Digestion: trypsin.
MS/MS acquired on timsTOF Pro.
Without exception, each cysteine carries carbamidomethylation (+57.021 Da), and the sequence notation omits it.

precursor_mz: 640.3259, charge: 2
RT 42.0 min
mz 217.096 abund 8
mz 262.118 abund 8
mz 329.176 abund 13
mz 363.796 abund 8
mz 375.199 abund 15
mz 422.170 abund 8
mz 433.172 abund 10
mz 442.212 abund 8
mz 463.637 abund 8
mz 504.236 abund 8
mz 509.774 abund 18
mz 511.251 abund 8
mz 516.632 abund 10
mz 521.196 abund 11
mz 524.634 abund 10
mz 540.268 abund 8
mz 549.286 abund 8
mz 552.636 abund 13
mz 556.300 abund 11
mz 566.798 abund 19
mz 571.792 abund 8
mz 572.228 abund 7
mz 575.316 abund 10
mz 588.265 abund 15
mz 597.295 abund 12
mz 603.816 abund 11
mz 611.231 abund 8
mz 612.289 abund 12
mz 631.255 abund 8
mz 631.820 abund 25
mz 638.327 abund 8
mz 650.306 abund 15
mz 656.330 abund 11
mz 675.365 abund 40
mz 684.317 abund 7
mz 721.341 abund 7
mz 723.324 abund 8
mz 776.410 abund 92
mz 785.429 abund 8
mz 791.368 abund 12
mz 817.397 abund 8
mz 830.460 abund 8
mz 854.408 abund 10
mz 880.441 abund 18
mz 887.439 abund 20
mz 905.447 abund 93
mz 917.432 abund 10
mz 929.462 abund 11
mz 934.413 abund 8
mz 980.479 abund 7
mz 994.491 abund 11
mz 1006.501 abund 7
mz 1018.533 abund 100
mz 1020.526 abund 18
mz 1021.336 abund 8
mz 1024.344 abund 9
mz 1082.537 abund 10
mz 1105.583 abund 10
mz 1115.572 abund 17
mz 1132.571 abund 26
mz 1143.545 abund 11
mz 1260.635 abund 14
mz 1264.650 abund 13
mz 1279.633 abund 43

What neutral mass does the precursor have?
1278.637 Da = 2 × (m/z − 1.00728).

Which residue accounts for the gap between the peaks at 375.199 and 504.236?
The gap equals 129.037 and corresponds to glutamate (E), which has a residue mass of 129.043.

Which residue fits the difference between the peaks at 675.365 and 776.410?
That is a gap of 101.045, so it matches threonine (T) (residue mass 101.048).

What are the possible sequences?
1. FNLETTQEGIK: 99%

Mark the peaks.
675.37 = y6; 776.41 = y7; 905.45 = y8; 1018.53 = y9; 509.77 = y9++; 1132.57 = y10; 566.80 = y10++; 262.12 = b2; 375.20 = b3; 504.24 = b4; 556.30 = y5-H2O; 329.18 = y6-H2O++; 887.44 = y8-H2O; 1115.57 = y10-NH3; 588.27 = b5-NH3; 631.82 = parent-NH3++

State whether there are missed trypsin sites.
None were missed.

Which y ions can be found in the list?
y6, y7, y8, y9 and y10.